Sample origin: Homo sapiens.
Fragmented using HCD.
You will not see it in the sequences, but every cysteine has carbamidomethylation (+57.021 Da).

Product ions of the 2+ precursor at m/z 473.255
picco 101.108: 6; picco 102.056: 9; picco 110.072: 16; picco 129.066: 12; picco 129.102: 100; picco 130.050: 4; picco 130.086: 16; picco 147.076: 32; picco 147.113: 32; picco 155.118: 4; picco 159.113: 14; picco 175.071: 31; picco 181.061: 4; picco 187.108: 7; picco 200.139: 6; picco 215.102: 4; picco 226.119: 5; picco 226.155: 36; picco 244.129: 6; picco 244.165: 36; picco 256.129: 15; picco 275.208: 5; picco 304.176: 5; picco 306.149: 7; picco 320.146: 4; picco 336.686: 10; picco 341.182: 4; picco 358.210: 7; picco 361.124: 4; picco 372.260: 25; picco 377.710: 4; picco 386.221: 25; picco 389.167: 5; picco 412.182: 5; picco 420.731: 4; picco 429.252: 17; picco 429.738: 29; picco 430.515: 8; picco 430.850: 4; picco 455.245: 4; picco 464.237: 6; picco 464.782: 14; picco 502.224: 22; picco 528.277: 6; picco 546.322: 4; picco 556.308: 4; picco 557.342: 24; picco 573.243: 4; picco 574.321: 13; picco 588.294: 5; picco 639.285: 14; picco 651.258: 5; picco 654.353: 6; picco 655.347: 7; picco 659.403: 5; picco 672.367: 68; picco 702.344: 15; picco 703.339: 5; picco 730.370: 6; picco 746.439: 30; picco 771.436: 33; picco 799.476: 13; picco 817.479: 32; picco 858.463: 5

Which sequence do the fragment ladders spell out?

The precursor ion (m/z 473.255, charge 2+) has a neutral mass of 944.495 Da.

The y ions, taken from the C-terminus, build up from water plus a proton (19.018):
y1 147.113: +128.095 = K
y2 244.165: +97.052 = P
y3 358.210: +114.045 = N
y5 557.342: +199.132 = a gap consistent with A + K
y6 672.367: +115.025 = D
y7 771.436: +99.069 = V
y8 858.463: +87.027 = S
End of the y ladder to MH+: 87.04 = S

The b ladder begins at 1.007 (a proton) and is read from the N-terminus:
b2 175.071: +174.064 = maybe S + S
b4 389.167: +214.096 = a gap consistent with D + V
b6 588.294: +199.127 = a gap consistent with A + K
b7 702.344: +114.050 = N
Step from the last b ion to MH+ less water: 225.15 = a gap consistent with K + P

Sequence with mass gaps: SSVD[199.127 Da]NPK.

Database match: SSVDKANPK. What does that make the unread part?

199.127 Da is KA, whose residues add up to 199.132.
The whole peptide comes to 944.493 Da, against 944.495 measured.

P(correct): 99%
Annotation: K immonium (101.108), y1-H2O (129.102), y1-NH3 (130.086), a2 (147.076), y1 (147.113), int SV-CO (159.113), b2 (175.071), int SV (187.108), int KA (200.139), int VD (215.102), y2-H2O (226.155), int DK (244.129), y2 (244.165), b3-H2O (256.129), y6 2+ (336.686), y3-NH3 (341.182), y3 (358.210), y7-NH3 2+ (377.710), y7 2+ (386.221), b4 (389.167), y8-H2O 2+ (420.731), y8 2+ (429.738), y5 (557.342), b6 (588.294), y6-H2O (654.353), y6-NH3 (655.347), y6 (672.367), b7 (702.344), y7 (771.436), y8 (858.463)